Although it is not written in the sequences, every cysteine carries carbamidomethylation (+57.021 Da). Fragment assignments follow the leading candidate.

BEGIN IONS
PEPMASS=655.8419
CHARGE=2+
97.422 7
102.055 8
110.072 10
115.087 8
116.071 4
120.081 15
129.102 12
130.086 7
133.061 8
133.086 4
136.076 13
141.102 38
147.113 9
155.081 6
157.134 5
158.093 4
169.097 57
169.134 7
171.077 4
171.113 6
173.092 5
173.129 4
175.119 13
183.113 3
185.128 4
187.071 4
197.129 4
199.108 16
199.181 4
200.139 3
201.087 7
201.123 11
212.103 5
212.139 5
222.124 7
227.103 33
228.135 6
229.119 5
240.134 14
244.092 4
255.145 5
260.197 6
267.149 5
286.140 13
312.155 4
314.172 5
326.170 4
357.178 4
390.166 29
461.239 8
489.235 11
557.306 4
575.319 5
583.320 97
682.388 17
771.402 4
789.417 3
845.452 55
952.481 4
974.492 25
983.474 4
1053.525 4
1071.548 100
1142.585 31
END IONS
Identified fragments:
mz,ion
175.119,y1
583.320,y5
682.388,y6
845.452,y7
974.492,y8
1071.548,y9
1142.585,y10
169.097,b2
240.134,b3
158.093,y1-NH3
255.145,y2-NH3
222.124,b3-H2O
141.102,a2
212.139,a3
169.134,internal-VP-CO
197.129,internal-VP
199.108,internal-PE-CO
227.103,internal-PE
312.155,internal-PE(+14.02)A
390.166,internal-PEY
489.235,internal-PEYV
102.055,immonium E
136.076,immonium Y
Candidate sequences:
- APAPEYVPE(+14.02)APR 0.85
- other 0.15
Modifications: methylation on E9; Share of listed intensity explained: 71%; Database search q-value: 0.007

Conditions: Protease: trypsin. Instrument for these spectra: Q Exactive. Fragments with a clear isotope pattern were recalculated as singly charged ions.